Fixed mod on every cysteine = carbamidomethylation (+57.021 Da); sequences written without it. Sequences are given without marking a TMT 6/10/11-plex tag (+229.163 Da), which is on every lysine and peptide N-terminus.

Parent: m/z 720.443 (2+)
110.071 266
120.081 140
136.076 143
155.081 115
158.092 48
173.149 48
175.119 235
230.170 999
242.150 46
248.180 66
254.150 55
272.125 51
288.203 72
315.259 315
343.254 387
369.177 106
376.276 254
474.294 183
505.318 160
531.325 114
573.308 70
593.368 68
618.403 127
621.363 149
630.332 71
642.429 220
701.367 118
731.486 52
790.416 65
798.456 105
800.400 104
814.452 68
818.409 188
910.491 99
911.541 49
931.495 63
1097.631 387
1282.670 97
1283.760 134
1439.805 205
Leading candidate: LPTAADLLQIR (confidence 0.99)
Explained intensity: 45%
Backbone bonds with an ion: 5 of 10
Source protein: Probable phospholipid-transporting ATPase IIA (ATP9A, O75110)
Position in protein: 210-220
Residues whose order the peaks leave open: P2-D6, L8-Q9
Labelled peaks: 158.092 = y1-NH3 | 175.119 = y1 | 230.170 = cleaved tag | 288.203 = y2 | 315.259 = a1 | 343.254 = b1 | 642.429 = y5 | 798.456 = b6 | 911.541 = b7 | 1097.631 = y10

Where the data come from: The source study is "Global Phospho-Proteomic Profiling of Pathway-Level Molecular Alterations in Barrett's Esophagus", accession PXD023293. Biological source: Homo sapiens. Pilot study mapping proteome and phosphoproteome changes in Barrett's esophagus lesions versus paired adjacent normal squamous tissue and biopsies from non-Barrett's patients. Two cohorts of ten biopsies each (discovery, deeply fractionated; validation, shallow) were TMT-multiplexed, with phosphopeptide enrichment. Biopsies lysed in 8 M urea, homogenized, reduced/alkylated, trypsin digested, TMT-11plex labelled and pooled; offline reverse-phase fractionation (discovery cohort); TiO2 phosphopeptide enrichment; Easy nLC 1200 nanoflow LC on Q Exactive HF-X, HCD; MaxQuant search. The sample: material: esophageal biopsy; multiplexed: Barrett's esophagus, paired adjacent normal and non-Barrett's control biopsies. Digestion of the proteins employed trypsin. The spectra were recorded on Q Exactive HF-X. Fragment peaks have been charge-reduced to 1+ wherever their charge could be determined.